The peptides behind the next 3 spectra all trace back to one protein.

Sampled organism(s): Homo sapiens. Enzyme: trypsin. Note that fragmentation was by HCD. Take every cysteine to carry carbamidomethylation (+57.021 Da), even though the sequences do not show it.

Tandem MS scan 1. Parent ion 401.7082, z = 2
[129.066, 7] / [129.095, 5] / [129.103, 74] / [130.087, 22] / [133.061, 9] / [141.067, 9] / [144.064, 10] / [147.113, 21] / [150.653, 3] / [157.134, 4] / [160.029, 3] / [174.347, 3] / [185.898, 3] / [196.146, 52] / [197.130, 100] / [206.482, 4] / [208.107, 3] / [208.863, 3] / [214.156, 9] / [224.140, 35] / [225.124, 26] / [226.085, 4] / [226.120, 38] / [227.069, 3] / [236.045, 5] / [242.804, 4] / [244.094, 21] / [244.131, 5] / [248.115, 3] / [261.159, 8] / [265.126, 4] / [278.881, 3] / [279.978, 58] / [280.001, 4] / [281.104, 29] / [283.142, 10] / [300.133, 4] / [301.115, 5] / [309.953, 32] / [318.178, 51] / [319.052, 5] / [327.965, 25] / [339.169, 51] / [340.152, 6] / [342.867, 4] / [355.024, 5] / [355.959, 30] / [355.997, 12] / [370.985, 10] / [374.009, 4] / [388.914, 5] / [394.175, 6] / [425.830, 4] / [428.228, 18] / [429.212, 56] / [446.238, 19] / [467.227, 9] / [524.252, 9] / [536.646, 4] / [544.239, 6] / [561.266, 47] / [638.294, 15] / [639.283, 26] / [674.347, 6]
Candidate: QLDQGNK (99%)
Identified fragments:
[129.066, 7] [?] / [129.095, 5] [?] / [129.103, 74] [y(1)-H2O] / [130.087, 22] [y(1)-NH3] / [133.061, 9] [?] / [141.067, 9] [?] / [144.064, 10] [?] / [147.113, 21] [y(1)] / [150.653, 3] [?] / [157.134, 4] [?] / [160.029, 3] [?] / [174.347, 3] [?] / [185.898, 3] [?] / [196.146, 52] [?] / [197.130, 100] [?] / [206.482, 4] [?] / [208.107, 3] [?] / [208.863, 3] [?] / [214.156, 9] [a(2)] / [224.140, 35] [b(2)-H2O] / [225.124, 26] [b(2)-NH3] / [226.085, 4] [?] / [226.120, 38] [?] / [227.069, 3] [?] / [236.045, 5] [?] / [242.804, 4] [?] / [244.094, 21] [?] / [244.131, 5] [y(2)-NH3] / [248.115, 3] [?] / [261.159, 8] [y(2)] / [265.126, 4] [?] / [278.881, 3] [?] / [279.978, 58] [?] / [280.001, 4] [?] / [281.104, 29] [?] / [283.142, 10] [?] / [300.133, 4] [internal QGN] / [301.115, 5] [internal DQG] / [309.953, 32] [?] / [318.178, 51] [y(3)] / [319.052, 5] [?] / [327.965, 25] [?] / [339.169, 51] [b(3)-H2O] / [340.152, 6] [b(3)-NH3] / [342.867, 4] [?] / [355.024, 5] [?] / [355.959, 30] [?] / [355.997, 12] [?] / [370.985, 10] [?] / [374.009, 4] [?] / [388.914, 5] [?] / [394.175, 6] [?] / [425.830, 4] [?] / [428.228, 18] [y(4)-H2O] / [429.212, 56] [y(4)-NH3] / [446.238, 19] [y(4)] / [467.227, 9] [b(4)-H2O] / [524.252, 9] [b(5)-H2O] / [536.646, 4] [?] / [544.239, 6] [y(5)-NH3] / [561.266, 47] [y(5)] / [638.294, 15] [b(6)-H2O] / [639.283, 26] [?] / [674.347, 6] [y(6)]

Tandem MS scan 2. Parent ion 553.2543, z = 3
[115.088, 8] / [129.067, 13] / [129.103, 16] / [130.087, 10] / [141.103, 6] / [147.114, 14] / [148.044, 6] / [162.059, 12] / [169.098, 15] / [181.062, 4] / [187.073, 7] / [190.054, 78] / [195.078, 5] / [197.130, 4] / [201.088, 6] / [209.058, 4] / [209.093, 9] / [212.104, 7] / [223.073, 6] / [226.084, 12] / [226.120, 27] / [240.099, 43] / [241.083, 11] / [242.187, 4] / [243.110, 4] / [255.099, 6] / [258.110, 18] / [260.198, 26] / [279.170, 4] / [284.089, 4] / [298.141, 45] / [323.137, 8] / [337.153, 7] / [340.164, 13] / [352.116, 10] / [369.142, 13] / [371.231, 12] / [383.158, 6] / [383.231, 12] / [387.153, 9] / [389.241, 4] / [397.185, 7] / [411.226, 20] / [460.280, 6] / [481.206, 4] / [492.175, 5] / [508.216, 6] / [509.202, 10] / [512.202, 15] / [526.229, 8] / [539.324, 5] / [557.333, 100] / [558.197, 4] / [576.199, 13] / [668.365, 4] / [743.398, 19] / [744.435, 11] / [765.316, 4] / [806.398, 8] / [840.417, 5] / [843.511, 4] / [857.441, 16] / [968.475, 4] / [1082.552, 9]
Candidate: [+42.0106]-M[+15.9949]EQEPQNGEPAEIK (99%)
Identified fragments:
[115.088, 8] [?] / [129.067, 13] [?] / [129.103, 16] [y(1)-H2O] / [130.087, 10] [y(1)-NH3] / [141.103, 6] [internal PA-CO] / [147.114, 14] [y(1)] / [148.044, 6] [?] / [162.059, 12] [a(1)] / [169.098, 15] [internal PA] / [181.062, 4] [?] / [187.073, 7] [internal GE] / [190.054, 78] [b(1)] / [195.078, 5] [?] / [197.130, 4] [?] / [201.088, 6] [internal AE] / [209.058, 4] [?] / [209.093, 9] [?] / [212.104, 7] [?] / [223.073, 6] [?] / [226.084, 12] [?] / [226.120, 27] [internal PQ] / [240.099, 43] [internal EQ-H2O] / [241.083, 11] [?] / [242.187, 4] [y(2)-H2O] / [243.110, 4] [internal QN] / [255.099, 6] [b(2)-CH4SO] / [258.110, 18] [internal EQ] / [260.198, 26] [y(2)] / [279.170, 4] [y(5)(2+)] / [284.089, 4] [?] / [298.141, 45] [internal EPA] / [323.137, 8] [?] / [337.153, 7] [?] / [340.164, 13] [internal PQN] / [352.116, 10] [?] / [369.142, 13] [internal EQE-H2O] / [371.231, 12] [y(3)-H2O] / [383.158, 6] [b(3)-CH4SO] / [383.231, 12] [?] / [387.153, 9] [internal EQE] / [389.241, 4] [y(3)] / [397.185, 7] [internal PQNG] / [411.226, 20] [internal PAEI] / [460.280, 6] [y(4)] / [481.206, 4] [?] / [492.175, 5] [?] / [508.216, 6] [?] / [509.202, 10] [?] / [512.202, 15] [b(4)-CH4SO] / [526.229, 8] [internal PQNGE] / [539.324, 5] [y(5)-H2O] / [557.333, 100] [y(5)] / [558.197, 4] [?] / [576.199, 13] [b(4)] / [668.365, 4] [y(6)-H2O] / [743.398, 19] [y(7)] / [744.435, 11] [?] / [765.316, 4] [?] / [806.398, 8] [?] / [840.417, 5] [y(8)-NH3] / [843.511, 4] [?] / [857.441, 16] [y(8)] / [968.475, 4] [y(9)-NH3] / [1082.552, 9] [y(10)]

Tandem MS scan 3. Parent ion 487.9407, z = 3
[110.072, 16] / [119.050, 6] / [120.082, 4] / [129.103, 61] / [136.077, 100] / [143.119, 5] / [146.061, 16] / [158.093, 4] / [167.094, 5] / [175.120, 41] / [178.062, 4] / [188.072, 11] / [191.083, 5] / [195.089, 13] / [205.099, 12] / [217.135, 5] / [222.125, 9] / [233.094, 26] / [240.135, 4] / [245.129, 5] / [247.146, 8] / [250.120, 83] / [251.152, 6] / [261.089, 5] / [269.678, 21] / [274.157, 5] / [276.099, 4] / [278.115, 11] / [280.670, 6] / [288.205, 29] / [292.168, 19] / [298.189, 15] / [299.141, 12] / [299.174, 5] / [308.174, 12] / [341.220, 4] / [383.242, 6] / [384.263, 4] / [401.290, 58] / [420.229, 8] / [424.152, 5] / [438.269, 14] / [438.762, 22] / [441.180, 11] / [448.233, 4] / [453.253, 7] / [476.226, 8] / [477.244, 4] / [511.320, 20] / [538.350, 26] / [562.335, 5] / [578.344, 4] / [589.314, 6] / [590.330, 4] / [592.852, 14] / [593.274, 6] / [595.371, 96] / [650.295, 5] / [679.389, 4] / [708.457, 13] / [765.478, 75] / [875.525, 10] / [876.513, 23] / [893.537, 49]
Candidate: NYYKQGIGHLLR (99%)
Identified fragments:
[110.072, 16] [imm(H)] / [119.050, 6] [?] / [120.082, 4] [?] / [129.103, 61] [?] / [136.077, 100] [imm(Y)] / [143.119, 5] [?] / [146.061, 16] [?] / [158.093, 4] [y(1)-NH3] / [167.094, 5] [internal GH-CO] / [175.120, 41] [y(1)] / [178.062, 4] [?] / [188.072, 11] [?] / [191.083, 5] [?] / [195.089, 13] [internal GH] / [205.099, 12] [?] / [217.135, 5] [?] / [222.125, 9] [?] / [233.094, 26] [?] / [240.135, 4] [?] / [245.129, 5] [?] / [247.146, 8] [?] / [250.120, 83] [a(2)] / [251.152, 6] [internal HL] / [261.089, 5] [b(2)-NH3] / [269.678, 21] [y(4)(2+)] / [274.157, 5] [?] / [276.099, 4] [?] / [278.115, 11] [b(2)] / [280.670, 6] [?] / [288.205, 29] [y(2)] / [292.168, 19] [internal YK] / [298.189, 15] [y(5)(2+)] / [299.141, 12] [?] / [299.174, 5] [internal QGI] / [308.174, 12] [internal IGH] / [341.220, 4] [?] / [383.242, 6] [y(7)(2+)] / [384.263, 4] [y(3)-NH3] / [401.290, 58] [y(3)] / [420.229, 8] [internal YKQ] / [424.152, 5] [b(3)-NH3] / [438.269, 14] [?] / [438.762, 22] [y(8)-NH3(2+)] / [441.180, 11] [b(3)] / [448.233, 4] [?] / [453.253, 7] [?] / [476.226, 8] [?] / [477.244, 4] [?] / [511.320, 20] [y(9)(2+)] / [538.350, 26] [y(4)] / [562.335, 5] [?] / [578.344, 4] [y(5)-NH3] / [589.314, 6] [?] / [590.330, 4] [?] / [592.852, 14] [y(10)(2+)] / [593.274, 6] [?] / [595.371, 96] [y(5)] / [650.295, 5] [?] / [679.389, 4] [?] / [708.457, 13] [y(6)] / [765.478, 75] [y(7)] / [875.525, 10] [?] / [876.513, 23] [y(8)-NH3] / [893.537, 49] [y(8)]

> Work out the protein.
Spartin (SPART, Q8N0X7).

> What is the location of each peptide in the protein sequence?
MEQEPQNGEPAEIK (1-14), NYYKQGIGHLLR (44-55), QLDQGNK (371-377).

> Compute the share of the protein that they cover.
5% coverage, from 33 of 666 residues.